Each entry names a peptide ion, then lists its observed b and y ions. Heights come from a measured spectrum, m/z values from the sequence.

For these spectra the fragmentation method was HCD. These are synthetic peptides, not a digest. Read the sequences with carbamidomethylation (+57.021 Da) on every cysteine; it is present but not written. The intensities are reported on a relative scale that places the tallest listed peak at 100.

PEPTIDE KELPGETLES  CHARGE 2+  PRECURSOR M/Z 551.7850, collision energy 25
106.050	28	y1
235.092	26	y2
258.145	4	b2
327.676	1	b6++
348.177	6	y3
371.229	100	b3
378.200	10	b7++
434.742	14	b8++
449.224	7	y4
468.282	6	b4
499.264	43	b9++
525.303	2	b5
635.288	2	y6
654.346	26	b6
732.341	67	y7
755.393	56	b7
845.425	4	y8
868.477	86	b8
997.520	39	b9

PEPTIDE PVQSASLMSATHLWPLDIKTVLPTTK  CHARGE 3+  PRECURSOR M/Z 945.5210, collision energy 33
147.113	19	y1
197.128	72	b2
248.160	15	y2
325.187	69	b3
412.219	18	b4
446.261	100	y4
559.345	37	y5
570.288	9	b6
605.798	26	b12++
662.340	17	b13++
663.406	18	y12++
683.372	9	b7
759.461	19	y7
814.413	10	b8
881.517	23	y15++
967.559	8	y17++
1011.075	12	y18++
1076.595	8	y19++
1212.172	14	y22++
1255.688	18	y23++
1319.717	15	y24++
1325.804	82	y12
1511.883	29	y13

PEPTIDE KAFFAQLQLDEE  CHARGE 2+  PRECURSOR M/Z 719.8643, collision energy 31
148.060	78	y1
200.139	12	b2
277.103	35	y2
347.208	27	b3
392.130	25	y3
403.732	17	b7++
467.761	8	b8++
494.276	36	b4
505.214	21	y4
524.303	5	b9++
565.313	50	b5
581.816	2	b10++
633.273	11	y5
646.338	2	b11++
693.372	98	b6
746.357	5	y6
806.456	92	b7
934.515	100	b8
1047.599	49	b9
1162.625	60	b10
1291.668	10	b11

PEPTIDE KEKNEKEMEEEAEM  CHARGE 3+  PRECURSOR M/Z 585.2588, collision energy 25
150.058	40	y1
258.145	1	b2
279.101	4	y2
350.138	1	y3
386.240	1	b3
479.181	1	y4
500.283	1	b4
509.255	1	b8++
573.777	3	b9++
638.298	5	b10++
702.819	21	b11++
738.338	57	b12++
802.859	100	b13++
813.337	1	y13++

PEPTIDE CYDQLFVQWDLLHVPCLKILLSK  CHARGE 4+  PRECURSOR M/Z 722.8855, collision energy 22
147.113	11	y1
324.101	30	b2
439.128	11	b3
612.359	24	y15+++
654.397	22	y11++
655.045	17	y16+++
680.271	21	b5
688.068	25	y17+++
710.939	13	y12++
737.090	49	y18+++
774.785	36	y19+++
817.471	18	y20+++
824.995	38	y14++
827.339	21	b6
855.814	100	y21+++
918.034	74	y15++
982.064	40	y16++
1031.598	23	y17++
1054.466	14	b8
1105.132	15	y18++
1161.674	12	y19++

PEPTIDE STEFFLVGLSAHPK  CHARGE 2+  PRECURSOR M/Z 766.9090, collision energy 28
147.113	12	y1
189.087	8	b2
244.166	28	y2
318.130	21	b3
381.224	8	y3
452.262	6	y4
465.198	19	b4
534.814	3	y10++
539.294	20	y5
608.348	7	y11++
612.266	15	b5
652.378	12	y6
672.869	5	y12++
709.399	100	y7
723.393	3	y13++
725.350	14	b6
808.468	58	y8
824.419	8	b7
881.440	4	b8
921.552	44	y9
1068.620	36	y10
1215.688	13	y11
1289.652	8	b12
1344.731	4	y12